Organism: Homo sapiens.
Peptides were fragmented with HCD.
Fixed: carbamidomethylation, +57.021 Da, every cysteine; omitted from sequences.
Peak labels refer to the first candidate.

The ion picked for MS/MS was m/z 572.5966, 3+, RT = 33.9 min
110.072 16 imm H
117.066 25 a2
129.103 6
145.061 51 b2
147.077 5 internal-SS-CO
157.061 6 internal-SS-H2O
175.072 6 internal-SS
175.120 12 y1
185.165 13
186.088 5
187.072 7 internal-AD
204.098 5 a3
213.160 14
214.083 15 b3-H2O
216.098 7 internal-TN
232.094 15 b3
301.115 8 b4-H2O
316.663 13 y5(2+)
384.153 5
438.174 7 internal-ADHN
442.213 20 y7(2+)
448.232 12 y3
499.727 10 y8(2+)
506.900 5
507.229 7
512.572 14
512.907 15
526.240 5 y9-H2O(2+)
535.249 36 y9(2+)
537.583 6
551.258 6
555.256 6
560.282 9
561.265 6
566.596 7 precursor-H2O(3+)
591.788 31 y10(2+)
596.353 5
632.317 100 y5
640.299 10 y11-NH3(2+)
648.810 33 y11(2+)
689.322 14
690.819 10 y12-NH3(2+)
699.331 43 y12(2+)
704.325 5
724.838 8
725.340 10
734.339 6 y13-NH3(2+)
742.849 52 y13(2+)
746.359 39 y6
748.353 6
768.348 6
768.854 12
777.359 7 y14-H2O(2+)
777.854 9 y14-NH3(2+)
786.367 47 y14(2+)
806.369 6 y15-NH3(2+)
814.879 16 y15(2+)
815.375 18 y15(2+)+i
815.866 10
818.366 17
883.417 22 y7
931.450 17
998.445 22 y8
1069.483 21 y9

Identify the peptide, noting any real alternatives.
SGSSTNLADHNPSSWR
Match confidence: high, 99%

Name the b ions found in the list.
b2 and b3.

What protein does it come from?
Homeobox protein Meis2 (MEIS2, O14770), residues 204 to 219.